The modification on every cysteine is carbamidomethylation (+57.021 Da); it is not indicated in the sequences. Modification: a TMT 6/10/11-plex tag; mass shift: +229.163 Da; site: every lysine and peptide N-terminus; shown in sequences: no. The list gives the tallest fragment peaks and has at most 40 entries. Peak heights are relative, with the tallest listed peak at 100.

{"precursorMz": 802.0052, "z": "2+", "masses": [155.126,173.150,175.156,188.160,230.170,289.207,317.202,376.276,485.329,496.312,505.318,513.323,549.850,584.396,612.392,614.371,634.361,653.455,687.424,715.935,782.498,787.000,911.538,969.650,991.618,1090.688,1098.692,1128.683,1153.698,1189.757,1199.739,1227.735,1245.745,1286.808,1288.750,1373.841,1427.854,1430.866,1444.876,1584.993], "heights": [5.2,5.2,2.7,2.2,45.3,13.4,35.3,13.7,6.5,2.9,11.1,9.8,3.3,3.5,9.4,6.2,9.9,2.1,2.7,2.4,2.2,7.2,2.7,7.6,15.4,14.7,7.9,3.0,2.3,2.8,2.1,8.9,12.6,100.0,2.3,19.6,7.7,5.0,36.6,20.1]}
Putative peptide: SPVVKEEK [99%]
Modified residues: only the fixed ones | Monoisotopic mass: 1601.9961 Da | Intensity explained: 71% | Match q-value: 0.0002 | Neutral mass: 1601.996 Da | Residues the ladder does not order: none
Peaks accounted for: 1286.808 is y7 | 230.170 is intact tag | 317.202 is b1 | 991.618 is y4 | 1090.688 is y5 | 376.276 is y1 | 289.207 is a1 | 505.318 is y2 | 634.361 is y3 | 513.323 is b3 | 612.392 is b4 | 1227.735 is b7 | 1098.692 is b6 | 969.650 is b5 | 485.329 is b5(2+) | 614.371 is b7(2+) | 584.396 is a4 | 549.850 is b6(2+) | 496.312 is y4(2+) | 1189.757 is y6 | 911.538 is int. PVVKEE | 782.498 is int. PVVKE | 1199.739 is a7 | 653.455 is int. PVVK

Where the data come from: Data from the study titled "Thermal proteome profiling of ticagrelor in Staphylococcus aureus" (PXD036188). Organism: Staphylococcus aureus. The sample: tmt mix: ticagrelor doses and temperatures (2D thermal proteome profiling). Protease used: trypsin. Mass spectrometer used: Q Exactive.